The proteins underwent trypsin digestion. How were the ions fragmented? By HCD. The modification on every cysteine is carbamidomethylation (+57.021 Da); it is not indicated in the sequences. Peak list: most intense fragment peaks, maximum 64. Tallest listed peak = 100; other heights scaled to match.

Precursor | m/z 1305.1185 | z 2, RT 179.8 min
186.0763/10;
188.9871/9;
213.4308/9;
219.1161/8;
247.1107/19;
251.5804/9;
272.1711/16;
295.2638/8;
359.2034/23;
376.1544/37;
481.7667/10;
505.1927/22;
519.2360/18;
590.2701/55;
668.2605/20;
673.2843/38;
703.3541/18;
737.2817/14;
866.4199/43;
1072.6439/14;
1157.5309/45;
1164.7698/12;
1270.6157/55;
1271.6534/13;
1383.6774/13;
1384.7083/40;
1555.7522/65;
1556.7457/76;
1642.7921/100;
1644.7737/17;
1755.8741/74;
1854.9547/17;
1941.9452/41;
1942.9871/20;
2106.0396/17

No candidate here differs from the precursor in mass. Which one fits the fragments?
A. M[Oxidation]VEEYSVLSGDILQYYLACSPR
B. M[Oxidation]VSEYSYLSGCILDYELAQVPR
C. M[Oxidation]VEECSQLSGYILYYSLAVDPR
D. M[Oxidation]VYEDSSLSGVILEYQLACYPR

A: M[Oxidation]VEEYSVLSGDILQYYLACSPR.

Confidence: secure, 99%
Marked peaks: 219.1161 a2 | 247.1107 b2 | 272.1711 y2 | 359.2034 y3 | 376.1544 b3 | 505.1927 b4 | 519.2360 y4 | 590.2701 y5 | 668.2605 b5 | 703.3541 y6 | 737.2817 b6-H2O | 866.4199 y7 | 1157.5309 y9 | 1270.6157 y10 | 1555.7522 y13 | 1556.7457 y13+i | 1642.7921 y14 | 1755.8741 y15 | 1854.9547 y16 | 1941.9452 y17